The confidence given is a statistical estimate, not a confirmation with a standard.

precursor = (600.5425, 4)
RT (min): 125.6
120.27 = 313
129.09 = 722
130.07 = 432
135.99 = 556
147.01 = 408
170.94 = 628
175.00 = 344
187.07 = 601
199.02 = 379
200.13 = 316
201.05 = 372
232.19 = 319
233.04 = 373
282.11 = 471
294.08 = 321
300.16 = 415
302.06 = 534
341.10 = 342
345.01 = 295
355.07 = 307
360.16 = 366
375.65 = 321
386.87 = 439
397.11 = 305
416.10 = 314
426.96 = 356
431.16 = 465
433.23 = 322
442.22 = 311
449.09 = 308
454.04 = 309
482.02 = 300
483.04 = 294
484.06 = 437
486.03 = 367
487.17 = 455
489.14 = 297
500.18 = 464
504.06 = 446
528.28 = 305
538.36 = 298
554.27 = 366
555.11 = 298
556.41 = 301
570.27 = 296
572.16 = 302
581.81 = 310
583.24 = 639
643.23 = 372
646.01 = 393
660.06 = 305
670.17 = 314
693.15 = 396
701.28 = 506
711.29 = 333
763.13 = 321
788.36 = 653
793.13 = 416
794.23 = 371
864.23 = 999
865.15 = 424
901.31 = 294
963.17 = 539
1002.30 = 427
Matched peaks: 147.01 is y1 +K | 294.08 is y2 +F | 431.16 is y3 +H | 646.01 is y5 +TN | 793.13 is y6 +F | 864.23 is y7 +A | 963.17 is y8 +V | 763.13 is y13++ | 500.18 is b5 | 865.15 is y7 iso1
Proposed sequence: EKGQGPMFLDADFVAFTNHFK (firm)
Theoretical neutral mass: 2398.1416 Da
Bonds covered: 9 of 20
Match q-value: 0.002
Observed mass: 2398.141 Da
Residues the ladder does not order: E1-G5, P6-F8, L9-F13, T17-N18

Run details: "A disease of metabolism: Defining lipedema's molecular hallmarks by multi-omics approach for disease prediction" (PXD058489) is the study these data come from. Organism of origin: Homo sapiens. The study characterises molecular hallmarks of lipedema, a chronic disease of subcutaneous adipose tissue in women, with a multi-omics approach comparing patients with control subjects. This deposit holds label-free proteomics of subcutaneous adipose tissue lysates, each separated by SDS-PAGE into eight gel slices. Conditions of this sample: run type: fraction series; material: subcutaneous adipose tissue; fraction: gel slice 1. Proteins were cut into peptides with trypsin. Data acquired on Orbitrap Fusion Lumos. Fragments were measured at unit resolution, so match them within 0.5 m/z.